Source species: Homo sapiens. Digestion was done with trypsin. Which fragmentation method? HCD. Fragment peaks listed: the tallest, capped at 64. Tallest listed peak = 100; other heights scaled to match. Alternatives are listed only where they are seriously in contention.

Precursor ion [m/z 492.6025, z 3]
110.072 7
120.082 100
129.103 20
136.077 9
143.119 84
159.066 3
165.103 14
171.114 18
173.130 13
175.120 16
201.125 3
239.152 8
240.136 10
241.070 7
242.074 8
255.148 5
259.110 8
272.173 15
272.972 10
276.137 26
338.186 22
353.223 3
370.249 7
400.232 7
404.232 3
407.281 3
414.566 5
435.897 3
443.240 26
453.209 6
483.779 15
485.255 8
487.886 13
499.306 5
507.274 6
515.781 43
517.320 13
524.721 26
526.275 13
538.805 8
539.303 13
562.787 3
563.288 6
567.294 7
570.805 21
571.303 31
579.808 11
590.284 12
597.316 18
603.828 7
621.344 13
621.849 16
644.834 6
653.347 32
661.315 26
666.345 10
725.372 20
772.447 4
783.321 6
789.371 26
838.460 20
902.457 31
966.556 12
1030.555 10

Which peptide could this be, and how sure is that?
GLFQKLQAM[Oxidation]GNPR
Probability: 0.99
Also possible: none

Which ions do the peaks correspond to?
y1+ 175.120, y2+ 272.173, y4+ 443.240, y6+ 661.315, y7+ 789.371, y8+ 902.457, y9+ 1030.555, y9++ 515.781, y10++ 579.808, y11++ 653.347, y11+++ 435.897, b2+ 171.114, y2-NH3+ 255.148, y5-CH4SO+ 526.275, y6-CH4SO+ 597.316, y7-CH4SO+ 725.372, y8-CH4SO+ 838.460, y9-CH4SO+ 966.556, y9-CH4SO++ 483.779, y9-NH3++ 507.274, y10-NH3++ 571.303, y11-CH4SO++ 621.344, y11-NH3++ 644.834, a2+ 143.119, FQ internal 276.137, QKL internal 370.249, FQK internal 404.232, LFQK internal 517.320, Imm-F 120.082, y11-CH4SO++ iso1 621.849